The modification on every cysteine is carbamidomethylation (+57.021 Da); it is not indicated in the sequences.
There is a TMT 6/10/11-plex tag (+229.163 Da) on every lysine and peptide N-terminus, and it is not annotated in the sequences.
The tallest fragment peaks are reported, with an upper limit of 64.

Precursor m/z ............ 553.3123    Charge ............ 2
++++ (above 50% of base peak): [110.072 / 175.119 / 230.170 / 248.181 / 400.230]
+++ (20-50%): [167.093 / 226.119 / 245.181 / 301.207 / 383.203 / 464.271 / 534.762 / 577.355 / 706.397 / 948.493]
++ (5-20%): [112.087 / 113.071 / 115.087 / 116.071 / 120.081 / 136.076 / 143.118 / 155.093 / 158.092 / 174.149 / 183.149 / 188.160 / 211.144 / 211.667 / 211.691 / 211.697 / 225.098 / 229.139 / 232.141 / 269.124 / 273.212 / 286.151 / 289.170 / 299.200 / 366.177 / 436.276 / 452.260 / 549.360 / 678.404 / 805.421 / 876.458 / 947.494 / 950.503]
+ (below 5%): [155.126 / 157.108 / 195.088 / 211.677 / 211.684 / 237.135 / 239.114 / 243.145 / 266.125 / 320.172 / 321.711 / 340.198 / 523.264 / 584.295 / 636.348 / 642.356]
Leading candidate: AYIEPQR
Conf.: 99%
Other possibilities: none
Error: -2.7 ppm | Backbone bonds with an ion: 5 of 6 | Neutral mass: 1104.610 Da | Residues the ladder does not order: P5-Q6
Fragment annotation:
112.087 → immonium R-NH3
136.076 → immonium Y
157.108 → y1-H2O+
158.092 → y1-NH3+
175.119 → y1+
230.170 → cleaved tag
273.212 → a1+
286.151 → y2-NH3+
301.207 → b1+
383.203 → y3-NH3+
400.230 → y3+
436.276 → a2+
464.271 → b2+
549.360 → a3+
577.355 → b3+
642.356 → y5+
678.404 → a4+
706.397 → b4+
805.421 → y6+

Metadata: The sample analysed here came from Synechococcus elongatus PCC 7942 = FACHB-805. The sample: strain: PCC 7942. Proteolysis: trypsin. Which instrument? Q Exactive HF.